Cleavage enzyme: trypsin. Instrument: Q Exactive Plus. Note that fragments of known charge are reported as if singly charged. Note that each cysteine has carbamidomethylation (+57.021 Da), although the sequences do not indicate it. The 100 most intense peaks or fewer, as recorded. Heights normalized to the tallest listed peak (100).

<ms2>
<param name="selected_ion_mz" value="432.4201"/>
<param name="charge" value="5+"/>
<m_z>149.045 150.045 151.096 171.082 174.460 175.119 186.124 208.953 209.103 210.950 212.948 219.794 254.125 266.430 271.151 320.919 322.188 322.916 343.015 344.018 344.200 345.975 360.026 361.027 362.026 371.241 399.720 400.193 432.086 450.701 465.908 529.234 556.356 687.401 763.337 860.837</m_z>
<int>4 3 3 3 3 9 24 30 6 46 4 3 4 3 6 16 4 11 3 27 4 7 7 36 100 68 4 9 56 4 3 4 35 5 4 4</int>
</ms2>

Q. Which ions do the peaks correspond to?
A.
175.119 y(1)
371.241 y(3)
186.124 y(3)++
556.356 y(5)
687.401 y(6)
344.200 y(6)++
271.151 b(2)
400.193 b(3)
529.234 b(4)
763.337 b(6)
450.701 b(7)++
399.720 y(7)-H2O++
254.125 b(2)-NH3
322.188 AHI internal

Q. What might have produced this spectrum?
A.
#1 NREEYAHIVTEEMGKPVR - 0.99

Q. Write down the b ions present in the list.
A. b2, b3, b4, b6 and b7.